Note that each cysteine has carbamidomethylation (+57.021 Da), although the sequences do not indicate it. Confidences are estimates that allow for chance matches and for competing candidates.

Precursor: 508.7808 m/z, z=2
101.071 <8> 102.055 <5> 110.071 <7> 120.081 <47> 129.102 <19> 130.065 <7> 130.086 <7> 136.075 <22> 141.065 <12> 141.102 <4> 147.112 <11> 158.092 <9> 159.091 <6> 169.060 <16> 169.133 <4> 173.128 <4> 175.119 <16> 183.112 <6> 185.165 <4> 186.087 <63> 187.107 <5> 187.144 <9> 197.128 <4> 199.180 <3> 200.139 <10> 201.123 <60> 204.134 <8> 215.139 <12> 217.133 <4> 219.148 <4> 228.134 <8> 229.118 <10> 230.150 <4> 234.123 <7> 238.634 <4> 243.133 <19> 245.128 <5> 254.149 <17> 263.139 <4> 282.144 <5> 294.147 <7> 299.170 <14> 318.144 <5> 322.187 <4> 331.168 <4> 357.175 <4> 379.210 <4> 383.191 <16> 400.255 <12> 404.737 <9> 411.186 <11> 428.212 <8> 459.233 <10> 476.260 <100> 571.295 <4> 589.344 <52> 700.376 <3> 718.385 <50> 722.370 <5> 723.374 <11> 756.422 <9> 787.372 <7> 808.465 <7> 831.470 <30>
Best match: ANLEIPFGR (secure)
Elemental formula: C46H73N13O13
Theoretical neutral mass: 1015.5451 Da
Precursor error: +1.9 ppm
Share of listed intensity explained: 59%
From protein: Uncharacterized protein LOC116288576 (LOC116288576, A0A6P8H4G4)
Protein positions: 788-796
Measured neutral mass: 1015.547 Da
Order not shown by the fragments: A1-N2, F7-G8
Ions assigned: 102.06 imm. E, 120.08 imm. F, 158.09 a2, 169.06 b2-NH3, 175.12 y1, 186.09 b2, 200.14 int(NL-CO), 215.14 int(LE-CO), 217.13 int(PF-CO), 228.13 int(NL), 238.63 y4^2, 243.13 int(LE), 245.13 int(PF), 282.14 b3-NH3, 299.17 b3, 357.18 int(NLE), 379.21 y3, 411.19 b4-NH3, 428.21 b4, 459.23 y4-NH3, 476.26 y4, 589.34 y5, 700.38 y6-H2O, 718.39 y6, 831.47 y7

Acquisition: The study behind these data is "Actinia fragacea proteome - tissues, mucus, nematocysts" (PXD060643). The material is from Actinia fragacea. The sample: material: nematocysts; extract: SDT buffer protein extract, trypsin digest. enzyme=trypsin. Instrument | Q Exactive HF.